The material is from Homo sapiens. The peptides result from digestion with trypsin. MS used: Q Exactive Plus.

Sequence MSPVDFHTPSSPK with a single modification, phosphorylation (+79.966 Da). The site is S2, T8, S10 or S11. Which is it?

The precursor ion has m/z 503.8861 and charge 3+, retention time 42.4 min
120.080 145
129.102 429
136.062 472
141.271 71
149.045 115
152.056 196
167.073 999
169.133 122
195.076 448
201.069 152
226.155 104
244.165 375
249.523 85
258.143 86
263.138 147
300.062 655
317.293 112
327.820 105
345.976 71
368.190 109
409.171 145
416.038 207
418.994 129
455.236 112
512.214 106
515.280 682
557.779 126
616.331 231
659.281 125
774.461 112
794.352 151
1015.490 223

Ion(s) y10++ at 557.779, y6 at 616.331 and y9 at 1015.490: match for S2, no match for T8. The ions y5 at 515.280, y6 at 616.331 and y9 at 1015.490 fit S2 and not S10. Looking at y5 at 515.280, y6 at 616.331 and y9 at 1015.490, the match is with S2, not with S11. The residue carrying it is S2: MS(+79.97)PVDFHTPSSPK.

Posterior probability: 99%
Peak identities: [(244.165, "y2"), (515.280, "y5"), (258.143, "y5++"), (616.331, "y6"), (1015.490, "y9"), (557.779, "y10++"), (129.102, "y1-H2O"), (226.155, "y2-H2O"), (368.190, "y7-H2O++"), (201.069, "b2-H3PO4"), (512.214, "b5-H3PO4"), (659.281, "b6-H3PO4"), (120.080, "imm. F")]